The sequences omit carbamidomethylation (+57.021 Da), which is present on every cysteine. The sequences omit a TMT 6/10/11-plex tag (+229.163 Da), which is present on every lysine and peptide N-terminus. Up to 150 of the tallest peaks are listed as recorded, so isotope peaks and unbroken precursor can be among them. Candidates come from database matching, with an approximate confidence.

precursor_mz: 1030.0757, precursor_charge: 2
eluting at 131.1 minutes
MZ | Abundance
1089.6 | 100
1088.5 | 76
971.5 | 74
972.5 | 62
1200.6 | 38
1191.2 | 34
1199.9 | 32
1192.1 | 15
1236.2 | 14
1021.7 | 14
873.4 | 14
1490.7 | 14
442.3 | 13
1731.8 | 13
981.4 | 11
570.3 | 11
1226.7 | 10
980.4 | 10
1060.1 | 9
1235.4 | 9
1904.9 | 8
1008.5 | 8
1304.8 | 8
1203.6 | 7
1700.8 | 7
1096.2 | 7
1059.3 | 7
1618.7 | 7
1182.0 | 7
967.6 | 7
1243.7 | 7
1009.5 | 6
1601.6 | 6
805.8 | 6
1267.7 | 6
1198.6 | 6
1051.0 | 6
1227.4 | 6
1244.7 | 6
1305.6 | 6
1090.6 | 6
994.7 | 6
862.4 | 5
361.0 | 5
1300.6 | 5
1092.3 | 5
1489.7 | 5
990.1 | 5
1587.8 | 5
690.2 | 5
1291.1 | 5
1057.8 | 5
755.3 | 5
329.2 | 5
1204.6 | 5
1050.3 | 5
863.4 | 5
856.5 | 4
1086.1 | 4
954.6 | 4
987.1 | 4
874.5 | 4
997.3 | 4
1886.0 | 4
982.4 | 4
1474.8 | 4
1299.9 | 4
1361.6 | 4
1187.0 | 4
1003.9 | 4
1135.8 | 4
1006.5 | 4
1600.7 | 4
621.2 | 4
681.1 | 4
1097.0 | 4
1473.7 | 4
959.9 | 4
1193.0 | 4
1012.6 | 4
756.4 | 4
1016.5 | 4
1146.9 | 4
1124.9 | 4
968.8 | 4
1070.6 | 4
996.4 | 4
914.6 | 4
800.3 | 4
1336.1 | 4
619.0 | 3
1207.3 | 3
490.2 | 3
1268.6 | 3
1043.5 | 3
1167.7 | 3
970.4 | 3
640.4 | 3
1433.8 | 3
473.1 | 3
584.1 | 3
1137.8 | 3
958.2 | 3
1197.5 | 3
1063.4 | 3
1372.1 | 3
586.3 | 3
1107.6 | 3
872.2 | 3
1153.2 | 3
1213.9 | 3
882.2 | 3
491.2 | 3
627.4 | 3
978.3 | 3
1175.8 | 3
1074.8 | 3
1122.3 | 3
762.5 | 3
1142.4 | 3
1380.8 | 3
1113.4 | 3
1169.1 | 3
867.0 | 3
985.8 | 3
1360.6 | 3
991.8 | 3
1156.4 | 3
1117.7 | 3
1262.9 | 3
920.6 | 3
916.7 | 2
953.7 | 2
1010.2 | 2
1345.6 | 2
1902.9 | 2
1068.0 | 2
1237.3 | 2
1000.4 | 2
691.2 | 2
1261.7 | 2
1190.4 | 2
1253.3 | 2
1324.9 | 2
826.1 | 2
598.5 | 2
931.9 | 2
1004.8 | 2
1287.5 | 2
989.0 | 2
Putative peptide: VIQGQTDPEYLLLGQR, probability 0.99
Mods: only the fixed ones
Calculated monoisotopic mass: 2058.1312 Da
Mass error: +2.7 ppm
Matched intensity: 22%
Bond coverage: 10 of 15
Protein: Spectrin beta chain, erythrocytic (SPTB, P11277)
Interpreted peaks: y5 at 586.3, y7 at 862.4, y9 at 1088.5, y10 at 1203.6, y13 at 1489.7, b1 at 329.2, b2 at 442.3, b3 at 570.3, b4 at 627.4, b5 at 755.3, b6 at 856.5, b7 at 971.5, b9 at 1197.5, b10 at 1360.6, b11 at 1473.7, y9-H2O at 1070.6, y10 13C at 1204.6, b11 13C at 1474.8

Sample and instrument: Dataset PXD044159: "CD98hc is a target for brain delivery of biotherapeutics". This one is from Homo sapiens. The protease here was trypsin. Instrument: Orbitrap Fusion, CID. Fragment m/z values are accurate only to about 0.5.